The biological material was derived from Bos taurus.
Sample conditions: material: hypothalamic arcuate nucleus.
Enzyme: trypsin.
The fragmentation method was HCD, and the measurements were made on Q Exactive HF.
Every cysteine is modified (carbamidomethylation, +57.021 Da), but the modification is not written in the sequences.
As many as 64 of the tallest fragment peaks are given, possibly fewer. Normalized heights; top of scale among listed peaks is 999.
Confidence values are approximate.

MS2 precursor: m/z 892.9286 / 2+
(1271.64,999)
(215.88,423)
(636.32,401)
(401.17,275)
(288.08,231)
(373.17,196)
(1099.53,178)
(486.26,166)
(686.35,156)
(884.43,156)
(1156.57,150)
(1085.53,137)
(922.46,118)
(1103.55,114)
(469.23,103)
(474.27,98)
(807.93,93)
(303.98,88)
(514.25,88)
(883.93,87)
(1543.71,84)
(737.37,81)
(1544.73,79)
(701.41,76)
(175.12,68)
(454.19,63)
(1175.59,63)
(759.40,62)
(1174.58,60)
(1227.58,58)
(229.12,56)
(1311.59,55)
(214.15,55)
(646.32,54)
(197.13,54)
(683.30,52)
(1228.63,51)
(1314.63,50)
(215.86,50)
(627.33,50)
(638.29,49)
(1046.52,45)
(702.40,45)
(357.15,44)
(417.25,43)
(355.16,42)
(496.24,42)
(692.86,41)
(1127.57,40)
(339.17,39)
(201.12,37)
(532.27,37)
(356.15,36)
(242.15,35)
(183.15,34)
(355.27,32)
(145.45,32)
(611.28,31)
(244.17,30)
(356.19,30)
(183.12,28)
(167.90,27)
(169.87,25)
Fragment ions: y1 175.12; y3 417.25; y4 532.27; y5 646.32; y6 759.40; y7 922.46; y8 1085.53; y9 1156.57; y10 1227.58; y11 1314.63; y13 1543.71; b2 242.15; b3 356.19; b3-NH3 339.17; b4-NH3 454.19; b6-H2O 611.28; b7-NH3 683.30; a2 214.15; prec-H2O++ 883.93; prec-NH3++ 884.43
Proposed peptide: QLNDSAAYYLNDLER
Est. probability: 99%
Also possible: -
Modified residues: none
Chemical formula: C77H117N21O28
Error: +2.8 ppm
Backbone bonds with an ion: 12 of 14
Observed mass: 1783.843 Da
Specificity: one end was not made by the enzyme
Residues the ladder does not order: Q1-L2, L13-E14